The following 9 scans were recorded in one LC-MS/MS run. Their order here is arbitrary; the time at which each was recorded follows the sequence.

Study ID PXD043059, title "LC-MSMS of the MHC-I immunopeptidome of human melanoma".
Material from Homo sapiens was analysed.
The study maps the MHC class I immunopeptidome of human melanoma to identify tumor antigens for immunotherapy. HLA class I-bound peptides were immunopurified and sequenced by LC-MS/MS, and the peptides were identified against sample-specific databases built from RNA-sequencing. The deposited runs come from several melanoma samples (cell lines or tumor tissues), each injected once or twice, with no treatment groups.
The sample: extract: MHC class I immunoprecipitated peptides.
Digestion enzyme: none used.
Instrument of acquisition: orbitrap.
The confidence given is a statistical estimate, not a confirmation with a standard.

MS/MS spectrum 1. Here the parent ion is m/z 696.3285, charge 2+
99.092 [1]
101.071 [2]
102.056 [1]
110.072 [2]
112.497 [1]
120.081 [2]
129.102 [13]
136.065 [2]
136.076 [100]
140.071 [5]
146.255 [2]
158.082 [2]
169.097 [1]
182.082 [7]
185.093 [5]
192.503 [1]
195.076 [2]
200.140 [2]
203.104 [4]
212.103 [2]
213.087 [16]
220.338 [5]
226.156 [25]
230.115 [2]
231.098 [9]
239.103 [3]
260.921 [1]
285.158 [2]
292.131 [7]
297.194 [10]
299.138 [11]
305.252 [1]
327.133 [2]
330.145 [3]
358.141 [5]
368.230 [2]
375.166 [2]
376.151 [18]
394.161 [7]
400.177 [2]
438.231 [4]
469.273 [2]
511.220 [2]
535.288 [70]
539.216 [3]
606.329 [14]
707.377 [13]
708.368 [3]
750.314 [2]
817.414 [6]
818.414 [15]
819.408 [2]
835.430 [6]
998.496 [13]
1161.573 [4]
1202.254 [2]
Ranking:
- ETYYQTAPKAGY (99%)
Assignments: 101.071 = Q immonium | 102.056 = a(1) | 136.076 = Y immonium | 169.097 = int(AP) | 182.082 = y(1) | 200.140 = int(KA) | 203.104 = a(2) | 212.103 = int(QT-18) | 213.087 = b(2)-18 | 226.156 = int(PK) | 230.115 = int(QT) | 231.098 = b(2) | 239.103 = y(2) | 292.131 = y(3)-18 | 297.194 = int(APK) | 299.138 = int(YY-28) | 327.133 = int(YY) | 368.230 = int(APKA) | 376.151 = b(3)-18 | 394.161 = b(3) | 438.231 = y(4) | 535.288 = y(5) | 539.216 = b(4)-18 | 606.329 = y(6) | 707.377 = y(7) | 817.414 = y(8)-18 | 818.414 = y(8)-17 | 835.430 = y(8) | 998.496 = y(9) | 1161.573 = y(10)
RT: 48.7 min

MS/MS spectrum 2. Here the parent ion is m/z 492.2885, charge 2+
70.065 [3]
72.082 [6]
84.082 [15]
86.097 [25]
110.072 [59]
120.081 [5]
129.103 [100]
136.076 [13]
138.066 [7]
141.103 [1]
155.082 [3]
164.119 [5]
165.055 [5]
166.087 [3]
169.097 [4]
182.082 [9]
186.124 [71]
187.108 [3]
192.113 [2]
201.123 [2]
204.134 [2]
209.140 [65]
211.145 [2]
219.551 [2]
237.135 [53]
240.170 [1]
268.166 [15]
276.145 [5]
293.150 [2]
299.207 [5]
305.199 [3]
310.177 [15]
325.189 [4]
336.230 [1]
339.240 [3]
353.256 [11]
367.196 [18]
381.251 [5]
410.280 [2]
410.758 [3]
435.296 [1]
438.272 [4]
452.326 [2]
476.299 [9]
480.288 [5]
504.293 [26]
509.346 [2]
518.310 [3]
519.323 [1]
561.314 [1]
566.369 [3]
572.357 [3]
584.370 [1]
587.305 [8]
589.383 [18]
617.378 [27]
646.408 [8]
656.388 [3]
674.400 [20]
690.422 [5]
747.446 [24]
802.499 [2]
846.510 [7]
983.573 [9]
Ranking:
- HVGPLIGKY (99%)
Assignments: 70.065 = P immonium | 72.082 = V immonium | 84.082 = K-17 immonium | 86.097 = L/I immonium | 110.072 = H immonium | 136.076 = Y immonium | 155.082 = int(GP) | 182.082 = y(1) | 186.124 = int(GK) | 209.140 = a(2) | 211.145 = int(PL) | 237.135 = b(2) | 268.166 = int(GPL) | 276.145 = b(3)-18 | 293.150 = y(2)-17 | 299.207 = int(IGK) | 310.177 = y(2) | 367.196 = y(3) | 381.251 = int(GPLI) | 476.299 = a(5) | 480.288 = y(4) | 504.293 = b(5) | 509.346 = int(PLIGK) | 589.383 = a(6) | 617.378 = b(6) | 646.408 = a(7) | 656.388 = b(7)-18 | 674.400 = b(7) | 690.422 = y(6) | 747.446 = y(7) | 802.499 = b(8) | 846.510 = y(8) | 983.573 = precursor
RT: 51.2 min

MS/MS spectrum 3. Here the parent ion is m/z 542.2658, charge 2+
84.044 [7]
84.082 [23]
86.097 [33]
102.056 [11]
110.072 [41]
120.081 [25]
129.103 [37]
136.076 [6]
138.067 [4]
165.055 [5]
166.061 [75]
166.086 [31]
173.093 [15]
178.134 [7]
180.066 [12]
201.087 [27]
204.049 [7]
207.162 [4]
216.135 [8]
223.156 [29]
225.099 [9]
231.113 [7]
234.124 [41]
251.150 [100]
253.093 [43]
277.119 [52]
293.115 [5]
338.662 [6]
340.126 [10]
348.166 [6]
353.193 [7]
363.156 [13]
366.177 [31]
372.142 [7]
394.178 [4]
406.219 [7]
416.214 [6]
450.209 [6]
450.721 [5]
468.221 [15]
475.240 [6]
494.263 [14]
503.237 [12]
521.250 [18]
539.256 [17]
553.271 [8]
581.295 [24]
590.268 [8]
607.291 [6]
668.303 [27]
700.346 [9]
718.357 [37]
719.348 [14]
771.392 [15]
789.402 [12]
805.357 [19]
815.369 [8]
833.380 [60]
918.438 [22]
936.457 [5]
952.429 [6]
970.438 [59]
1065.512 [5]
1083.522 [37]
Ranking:
- IHDHSKAEF (99%)
Assignments: 84.044 = E-18 immonium | 84.082 = K-17 immonium | 86.097 = L/I immonium | 102.056 = E immonium | 110.072 = H immonium | 120.081 = F immonium | 166.086 = y(1) | 173.093 = int(AE-28) | 201.087 = int(AE) | 216.135 = int(SK) | 223.156 = a(2) | 225.099 = int(HS) | 251.150 = b(2) | 253.093 = int(HD) | 277.119 = y(2)-18 | 340.126 = int(DHS) | 348.166 = b(3)-18 | 353.193 = int(HSK) | 366.177 = b(3) | 416.214 = int(SKAE) | 450.721 = b(8)-18^2 | 468.221 = int(DHSK) | 475.240 = a(4) | 494.263 = y(4) | 503.237 = b(4) | 581.295 = y(5) | 590.268 = b(5) | 700.346 = b(6)-18 | 718.357 = b(6) | 771.392 = b(7)-18 | 789.402 = b(7) | 815.369 = y(7)-18 | 833.380 = y(7) | 918.438 = b(8) | 952.429 = y(8)-18 | 970.438 = y(8) | 1083.522 = precursor
RT: 22.1 min

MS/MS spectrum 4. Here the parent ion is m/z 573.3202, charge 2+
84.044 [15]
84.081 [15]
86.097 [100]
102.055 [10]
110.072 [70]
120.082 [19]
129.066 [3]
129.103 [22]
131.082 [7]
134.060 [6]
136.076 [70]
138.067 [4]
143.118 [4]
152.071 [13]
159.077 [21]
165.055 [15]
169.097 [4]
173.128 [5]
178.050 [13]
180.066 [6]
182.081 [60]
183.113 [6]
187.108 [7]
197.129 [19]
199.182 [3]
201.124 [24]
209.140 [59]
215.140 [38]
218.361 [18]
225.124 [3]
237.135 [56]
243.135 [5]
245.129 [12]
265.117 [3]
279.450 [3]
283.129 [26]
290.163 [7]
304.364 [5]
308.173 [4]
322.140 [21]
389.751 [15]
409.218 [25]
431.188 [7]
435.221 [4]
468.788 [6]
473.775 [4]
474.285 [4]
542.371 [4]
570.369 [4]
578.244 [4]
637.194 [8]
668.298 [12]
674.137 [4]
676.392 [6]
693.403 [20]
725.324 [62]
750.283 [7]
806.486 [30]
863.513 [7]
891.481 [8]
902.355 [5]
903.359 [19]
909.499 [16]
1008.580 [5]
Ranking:
- HVAKGSLIGTY (99%)
Assignments: 84.081 = K-17 immonium | 86.097 = L/I immonium | 110.072 = H immonium | 131.082 = int(GT-28) | 136.076 = Y immonium | 159.077 = int(GT) | 173.128 = int(SL-28) | 182.081 = y(1) | 183.113 = int(SL-18) | 201.124 = int(SL) | 209.140 = a(2) | 237.135 = b(2) | 265.117 = y(2)-18 | 283.129 = y(2) | 290.163 = b(3)-18 | 308.173 = b(3) | 322.140 = y(3)-18 | 435.221 = y(4)-18 | 473.775 = b(10)-18^2 | 693.403 = b(7) | 806.486 = b(8) | 863.513 = b(9) | 891.481 = y(9)-18 | 909.499 = y(9) | 1008.580 = y(10)
RT: 48.4 min

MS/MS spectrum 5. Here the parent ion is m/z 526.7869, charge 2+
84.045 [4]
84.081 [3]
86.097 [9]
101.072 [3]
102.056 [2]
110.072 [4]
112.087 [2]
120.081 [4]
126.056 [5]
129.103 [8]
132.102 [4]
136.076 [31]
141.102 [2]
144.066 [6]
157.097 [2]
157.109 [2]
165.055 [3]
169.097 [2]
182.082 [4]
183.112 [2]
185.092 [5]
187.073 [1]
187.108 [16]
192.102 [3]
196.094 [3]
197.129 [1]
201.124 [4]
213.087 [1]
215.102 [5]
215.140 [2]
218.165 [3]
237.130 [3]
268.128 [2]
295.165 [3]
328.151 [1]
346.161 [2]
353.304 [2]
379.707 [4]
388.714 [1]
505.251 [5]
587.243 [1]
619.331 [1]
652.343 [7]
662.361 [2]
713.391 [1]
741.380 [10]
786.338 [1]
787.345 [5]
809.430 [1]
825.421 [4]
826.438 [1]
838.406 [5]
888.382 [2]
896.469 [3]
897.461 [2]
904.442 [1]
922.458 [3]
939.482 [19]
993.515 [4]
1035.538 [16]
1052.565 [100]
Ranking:
- RAYGGPRYL (99%)
Assignments: 86.097 = L/I immonium | 112.087 = R-17 immonium | 132.102 = y(1) | 136.076 = Y immonium | 295.165 = y(2) | 379.707 = b(7)^2 | 505.251 = b(5) | 662.361 = y(6) | 741.380 = b(7)-17 | 825.421 = y(7) | 896.469 = y(8) | 904.442 = b(8)-17 | 1052.565 = precursor
RT: 42.8 min

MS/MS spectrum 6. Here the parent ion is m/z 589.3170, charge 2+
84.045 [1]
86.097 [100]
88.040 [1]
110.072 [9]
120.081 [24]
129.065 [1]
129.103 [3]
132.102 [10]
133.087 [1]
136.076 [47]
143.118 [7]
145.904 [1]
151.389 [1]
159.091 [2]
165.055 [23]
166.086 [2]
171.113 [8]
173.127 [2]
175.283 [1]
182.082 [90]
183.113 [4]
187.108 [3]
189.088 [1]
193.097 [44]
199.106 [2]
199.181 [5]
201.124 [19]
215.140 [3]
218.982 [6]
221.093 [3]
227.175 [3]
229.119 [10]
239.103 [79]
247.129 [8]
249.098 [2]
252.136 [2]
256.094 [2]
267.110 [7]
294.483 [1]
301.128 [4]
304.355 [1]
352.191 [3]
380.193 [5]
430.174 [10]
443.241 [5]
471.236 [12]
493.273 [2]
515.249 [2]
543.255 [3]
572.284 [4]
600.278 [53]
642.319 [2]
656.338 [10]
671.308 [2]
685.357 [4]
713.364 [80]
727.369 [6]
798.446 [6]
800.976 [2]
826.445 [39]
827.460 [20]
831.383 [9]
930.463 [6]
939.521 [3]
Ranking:
- AVYHEILIGY (99%)
Assignments: 84.045 = E-18 immonium | 86.097 = L/I immonium | 110.072 = H immonium | 136.076 = Y immonium | 143.118 = a(2) | 171.113 = b(2) | 182.082 = y(1) | 199.181 = int(IL-28) | 221.093 = y(2)-18 | 227.175 = int(IL) | 239.103 = y(2) | 249.098 = int(HE-18) | 267.110 = int(HE) | 301.128 = int(YH) | 352.191 = y(3) | 380.193 = int(HEI) | 430.174 = int(YHE) | 443.241 = a(4) | 471.236 = b(4) | 543.255 = int(YHEI) | 572.284 = a(5) | 600.278 = b(5) | 713.364 = b(6) | 798.446 = a(7) | 826.445 = b(7) | 939.521 = b(8)
RT: 78.5 min

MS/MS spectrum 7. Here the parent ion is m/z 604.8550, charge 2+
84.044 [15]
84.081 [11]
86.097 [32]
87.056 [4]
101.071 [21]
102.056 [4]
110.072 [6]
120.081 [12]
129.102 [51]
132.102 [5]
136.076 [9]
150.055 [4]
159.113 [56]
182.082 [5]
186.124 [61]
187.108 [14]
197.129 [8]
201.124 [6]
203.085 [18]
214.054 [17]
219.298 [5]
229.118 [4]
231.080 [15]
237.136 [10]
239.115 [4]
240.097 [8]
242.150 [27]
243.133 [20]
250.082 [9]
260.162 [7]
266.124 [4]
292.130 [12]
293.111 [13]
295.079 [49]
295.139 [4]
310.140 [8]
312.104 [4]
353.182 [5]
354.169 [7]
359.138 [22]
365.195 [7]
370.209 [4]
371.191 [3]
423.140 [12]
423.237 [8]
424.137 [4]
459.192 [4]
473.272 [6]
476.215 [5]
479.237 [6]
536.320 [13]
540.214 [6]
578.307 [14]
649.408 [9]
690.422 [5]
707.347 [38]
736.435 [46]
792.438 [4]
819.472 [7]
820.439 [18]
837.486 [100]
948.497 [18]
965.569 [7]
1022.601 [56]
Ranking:
- SVGKTSLITRF (99%)
Assignments: 84.081 = K-17 immonium | 86.097 = L/I immonium | 120.081 = F immonium | 159.113 = a(2) | 187.108 = b(2) | 423.237 = y(3) | 473.272 = b(5) | 536.320 = y(4) | 649.408 = y(5) | 736.435 = y(6) | 819.472 = y(7)-18 | 837.486 = y(7) | 965.569 = y(8) | 1022.601 = y(9)
Further peaks fit a co-eluting peptide: VHQGGVELQQL (2+, m/z 604.33): 132.102 = y(1) | 237.136 = b(2) | 260.162 = y(2) | 365.195 = b(3) | 479.237 = b(5) | 578.307 = b(6) | 707.347 = b(7) | 948.497 = b(9)
RT: 59.4 min

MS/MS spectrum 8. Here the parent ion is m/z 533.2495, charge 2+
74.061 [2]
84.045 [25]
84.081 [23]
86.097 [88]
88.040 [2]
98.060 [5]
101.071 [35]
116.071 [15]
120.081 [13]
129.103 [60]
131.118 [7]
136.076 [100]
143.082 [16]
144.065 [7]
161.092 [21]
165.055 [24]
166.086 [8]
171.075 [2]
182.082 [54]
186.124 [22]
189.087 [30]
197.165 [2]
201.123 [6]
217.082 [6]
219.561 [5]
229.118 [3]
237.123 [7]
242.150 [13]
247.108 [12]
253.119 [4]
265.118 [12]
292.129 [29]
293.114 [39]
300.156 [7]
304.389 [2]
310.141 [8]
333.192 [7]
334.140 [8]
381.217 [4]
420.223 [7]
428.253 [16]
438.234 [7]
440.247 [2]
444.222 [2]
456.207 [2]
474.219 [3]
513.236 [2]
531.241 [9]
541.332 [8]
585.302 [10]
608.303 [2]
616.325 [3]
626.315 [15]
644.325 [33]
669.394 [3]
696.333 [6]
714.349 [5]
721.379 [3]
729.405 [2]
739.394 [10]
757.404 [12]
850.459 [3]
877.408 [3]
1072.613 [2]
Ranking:
- STYEFGKSF (99%)
Assignments: 74.061 = T immonium | 84.045 = E-18 immonium | 84.081 = K-17 immonium | 120.081 = F immonium | 136.076 = Y immonium | 161.092 = a(2) | 166.086 = y(1) | 171.075 = b(2)-18 | 189.087 = b(2) | 253.119 = y(2) | 333.192 = int(FGK) | 334.140 = b(3)-18 | 381.217 = y(3) | 420.223 = y(4)-18 | 438.234 = y(4) | 585.302 = y(5) | 696.333 = y(6)-18 | 714.349 = y(6) | 877.408 = y(7)
RT: 62.5 min

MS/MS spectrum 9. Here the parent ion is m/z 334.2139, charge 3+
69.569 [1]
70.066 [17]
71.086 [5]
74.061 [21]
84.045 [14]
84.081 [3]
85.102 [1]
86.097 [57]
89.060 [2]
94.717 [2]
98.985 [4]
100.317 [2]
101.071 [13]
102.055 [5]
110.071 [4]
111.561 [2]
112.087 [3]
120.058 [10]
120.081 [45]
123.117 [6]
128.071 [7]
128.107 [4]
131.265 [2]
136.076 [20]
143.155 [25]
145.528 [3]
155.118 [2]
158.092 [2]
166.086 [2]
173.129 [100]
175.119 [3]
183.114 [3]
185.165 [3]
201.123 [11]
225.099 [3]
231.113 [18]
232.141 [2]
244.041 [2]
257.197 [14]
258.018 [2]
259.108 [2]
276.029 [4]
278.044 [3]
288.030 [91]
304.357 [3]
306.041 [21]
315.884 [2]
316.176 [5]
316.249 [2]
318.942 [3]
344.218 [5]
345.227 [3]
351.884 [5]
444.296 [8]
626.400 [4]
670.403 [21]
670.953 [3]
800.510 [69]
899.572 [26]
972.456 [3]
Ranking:
- TVISRVIGR (99%)
Assignments: 74.061 = a(1) | 86.097 = L/I immonium | 112.087 = R-17 immonium | 158.092 = y(1)-17 | 173.129 = a(2) | 175.119 = y(1) | 183.114 = b(2)-18 | 201.123 = b(2) | 232.141 = y(2) | 344.218 = y(6)^2 | 345.227 = y(3) | 444.296 = y(4) | 670.403 = y(6)-17 | 800.510 = y(7) | 899.572 = y(8)
RT: 50.4 min